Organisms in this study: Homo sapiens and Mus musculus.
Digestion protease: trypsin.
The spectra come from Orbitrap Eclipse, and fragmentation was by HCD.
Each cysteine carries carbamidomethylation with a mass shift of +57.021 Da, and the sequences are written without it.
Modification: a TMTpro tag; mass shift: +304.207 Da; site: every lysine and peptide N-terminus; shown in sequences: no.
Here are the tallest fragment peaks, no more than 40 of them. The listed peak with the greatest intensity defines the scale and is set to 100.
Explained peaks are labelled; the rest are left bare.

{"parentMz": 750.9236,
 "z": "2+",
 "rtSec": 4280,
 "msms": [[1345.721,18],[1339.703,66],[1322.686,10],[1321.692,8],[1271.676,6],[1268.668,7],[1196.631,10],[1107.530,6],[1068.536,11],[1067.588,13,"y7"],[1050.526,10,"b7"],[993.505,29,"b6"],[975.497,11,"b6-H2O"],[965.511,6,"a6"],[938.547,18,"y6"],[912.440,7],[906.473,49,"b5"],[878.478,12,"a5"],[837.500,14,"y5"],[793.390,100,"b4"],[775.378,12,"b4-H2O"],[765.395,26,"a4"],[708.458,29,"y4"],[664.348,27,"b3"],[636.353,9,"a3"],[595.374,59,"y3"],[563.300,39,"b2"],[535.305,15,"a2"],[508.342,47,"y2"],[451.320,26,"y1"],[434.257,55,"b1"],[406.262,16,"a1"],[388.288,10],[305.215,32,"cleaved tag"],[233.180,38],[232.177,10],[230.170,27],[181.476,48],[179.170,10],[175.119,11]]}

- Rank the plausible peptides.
  EETELSGK [secure, 99%]

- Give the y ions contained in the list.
  y1, y2, y3, y4, y5, y6 and y7.

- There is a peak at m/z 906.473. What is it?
  You are looking at b5 at m/z 906.473, which corresponds to the first 5 residues (EETEL), charge 1+.